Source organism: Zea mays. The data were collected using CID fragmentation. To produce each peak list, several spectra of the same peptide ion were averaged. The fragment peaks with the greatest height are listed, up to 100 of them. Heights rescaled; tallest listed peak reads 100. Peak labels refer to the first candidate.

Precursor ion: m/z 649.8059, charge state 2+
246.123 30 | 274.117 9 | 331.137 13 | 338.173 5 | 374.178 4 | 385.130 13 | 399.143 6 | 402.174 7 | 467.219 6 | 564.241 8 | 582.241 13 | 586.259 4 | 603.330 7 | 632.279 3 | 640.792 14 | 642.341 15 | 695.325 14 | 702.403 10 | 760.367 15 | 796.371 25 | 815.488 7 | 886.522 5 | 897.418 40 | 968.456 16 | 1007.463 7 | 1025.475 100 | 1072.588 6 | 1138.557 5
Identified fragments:
m/z 246.12: a2
m/z 274.12: b2
m/z 331.14: b3
m/z 338.17: y2
m/z 374.18: a4
m/z 402.17: b4
m/z 467.22: y3
m/z 564.24: y4-H2O
m/z 582.24: y4
m/z 586.26: b6-H2O
m/z 640.79: p-H2O^2
m/z 695.33: y5
m/z 796.37: y6
m/z 897.42: y7
m/z 968.46: y8
m/z 1007.46: y9-H2O
m/z 1025.48: y9
m/z 1138.56: y10
Candidate: C(+57.02)IGATTLDEYR, probability 0.99
Modified residues: carbamidomethylation on C1; Molecular formula: C54H87N15O20S; Bonds covered: 9 of 10; Order not shown by the fragments: Y10-R11